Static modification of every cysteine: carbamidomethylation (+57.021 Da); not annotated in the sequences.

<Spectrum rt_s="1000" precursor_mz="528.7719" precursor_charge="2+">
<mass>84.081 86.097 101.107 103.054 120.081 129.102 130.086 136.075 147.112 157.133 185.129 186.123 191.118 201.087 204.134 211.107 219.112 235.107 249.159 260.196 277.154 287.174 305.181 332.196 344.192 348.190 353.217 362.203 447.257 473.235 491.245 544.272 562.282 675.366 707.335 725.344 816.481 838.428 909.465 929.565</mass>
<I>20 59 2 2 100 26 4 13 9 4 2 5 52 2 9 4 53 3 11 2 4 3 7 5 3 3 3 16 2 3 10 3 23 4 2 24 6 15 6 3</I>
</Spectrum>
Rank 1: FALYAEGTGK
Estimated probability: 0.99
Mods: none | Molecular formula: C49H73N11O15 | Precursor error: +0.5 ppm | Backbone bonds with an ion: 9 of 9 | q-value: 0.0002 | Stretches of unproven order: none
Annotation:
147.112	y1
204.134	y2
305.181	y3
362.203	y4
491.245	y5
562.282	y6
725.344	y7
838.428	y8
909.465	y9
219.112	b2
332.196	b3
129.102	y1-H2O
130.086	y1-NH3
186.123	y2-H2O
287.174	y3-H2O
344.192	y4-H2O
473.235	y5-H2O
544.272	y6-H2O
707.335	y7-H2O
191.118	a2
157.133	int AL-CO
185.129	int AL
201.087	int AE
235.107	int YA
249.159	int LY-CO
277.154	int LY
348.190	int ALY
84.081	immonium K-NH3
86.097	immonium L/I
101.107	immonium K
120.081	immonium F
136.075	immonium Y

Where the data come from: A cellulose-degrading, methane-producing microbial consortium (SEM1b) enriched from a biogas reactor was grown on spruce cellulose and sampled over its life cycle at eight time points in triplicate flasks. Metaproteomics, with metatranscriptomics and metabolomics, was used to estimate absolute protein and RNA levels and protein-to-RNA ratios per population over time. Sample conditions: organism: SEM1b microbial consortium (Ruminiclostridium thermocellum, Coprothermobacter proteolyticus, Methanothermobacter thermautotrophicus and others); material: cells from culture; medium: spruce cellulose medium; time: 18 h. Digestion enzyme: trypsin. Fragmentation by HCD; spectra measured on Q Exactive.